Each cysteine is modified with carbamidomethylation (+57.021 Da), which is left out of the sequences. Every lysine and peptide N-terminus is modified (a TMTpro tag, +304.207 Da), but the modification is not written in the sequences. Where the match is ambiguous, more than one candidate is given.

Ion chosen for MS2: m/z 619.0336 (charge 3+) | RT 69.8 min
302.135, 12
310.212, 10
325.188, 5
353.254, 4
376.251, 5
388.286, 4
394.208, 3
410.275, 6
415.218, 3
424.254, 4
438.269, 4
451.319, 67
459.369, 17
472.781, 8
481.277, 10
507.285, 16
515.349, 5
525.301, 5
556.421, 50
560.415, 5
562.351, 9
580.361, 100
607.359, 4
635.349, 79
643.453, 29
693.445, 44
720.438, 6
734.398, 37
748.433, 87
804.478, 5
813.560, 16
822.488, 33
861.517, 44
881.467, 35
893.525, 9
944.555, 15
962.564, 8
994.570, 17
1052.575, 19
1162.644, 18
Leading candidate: AMQLLTAEIEK
Assignment confidence: 99%
Close rivals: nothing close
Molecular formula: C70[13C]14H145N15[15N]4O24S
Calculated mass: 1854.0782 Da
Cleavages seen: 9 of 10
From protein: KH domain-containing, RNA-binding, signal transduction-associated protein 1 (KHDRBS1, Q07666)
Neutral mass: 1854.079 Da
Order taken from the database: M2-Q3
Fragment ions:
580.361,y2
748.433,b4
635.349,b3
451.319,y1
693.445,y3
861.517,b5
822.488,y4
1162.644,b8
994.570,y6
944.555,b6-H2O
302.135,int. TAE
893.525,y5
562.351,y2-H2O
962.564,b6
720.438,a4
376.251,b1
804.478,y4-H2O
607.359,a3
415.218,int. LTAE

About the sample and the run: Source organism: Homo sapiens. The peptides result from digestion with trypsin. Acquisition was done on Q Exactive.